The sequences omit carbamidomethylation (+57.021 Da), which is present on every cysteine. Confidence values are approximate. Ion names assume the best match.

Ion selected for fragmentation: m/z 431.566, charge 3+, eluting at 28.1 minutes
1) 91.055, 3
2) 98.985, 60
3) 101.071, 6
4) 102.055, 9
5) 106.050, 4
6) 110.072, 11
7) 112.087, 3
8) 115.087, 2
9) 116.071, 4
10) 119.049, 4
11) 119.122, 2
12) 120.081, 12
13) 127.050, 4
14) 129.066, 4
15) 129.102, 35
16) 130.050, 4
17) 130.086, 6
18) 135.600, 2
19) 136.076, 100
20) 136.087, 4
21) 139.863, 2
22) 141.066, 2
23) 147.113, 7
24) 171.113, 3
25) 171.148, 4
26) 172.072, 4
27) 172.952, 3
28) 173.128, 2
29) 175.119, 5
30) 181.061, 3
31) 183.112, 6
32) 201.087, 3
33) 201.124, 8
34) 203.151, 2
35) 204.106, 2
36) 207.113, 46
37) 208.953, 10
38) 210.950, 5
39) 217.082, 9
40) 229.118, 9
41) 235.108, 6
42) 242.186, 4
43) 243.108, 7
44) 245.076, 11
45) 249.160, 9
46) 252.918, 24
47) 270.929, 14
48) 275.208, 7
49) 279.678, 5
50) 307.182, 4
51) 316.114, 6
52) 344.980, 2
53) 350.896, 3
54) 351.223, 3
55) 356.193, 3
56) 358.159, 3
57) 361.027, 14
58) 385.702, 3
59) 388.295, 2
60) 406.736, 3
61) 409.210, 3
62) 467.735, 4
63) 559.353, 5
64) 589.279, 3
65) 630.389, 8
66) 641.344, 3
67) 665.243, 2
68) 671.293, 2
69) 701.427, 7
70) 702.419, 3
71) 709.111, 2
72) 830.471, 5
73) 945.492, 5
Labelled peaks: y1 (147.113); y2 (275.208); y3 (388.295); y5 (559.353); y6 (630.389); y7 (701.427); y7++ (351.223); y8 (830.471); y9 (945.492); b2 (235.108); y1-H2O (129.102); y1-NH3 (130.086); y6-NH3++ (307.182); y8-H2O++ (406.736); a2 (207.113); int(AGN) (243.108); int(DEA) (316.114); int(AGNL) (356.193); int(LDE) (358.159); immonium E (102.055); immonium Y (136.076)
First choice: AYLDEAAGNLKK
Est. probability: 99%
Calculated mass: 1291.6772 Da; Explained intensity: 46%; Backbone bonds with an ion: 9 of 11; Protein: Collagen alpha-1(II) chain (Col2a1, P05539); Residues: 1330-1341

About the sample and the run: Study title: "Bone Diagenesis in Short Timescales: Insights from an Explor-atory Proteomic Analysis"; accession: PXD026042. The biological source of the sample is Rattus rattus. Recorded for this sample: material: limb bone; extract: acid-insoluble guanidine hydrochloride extract. The enzyme used for digestion was trypsin. What were the spectra measured on? Q Exactive HF.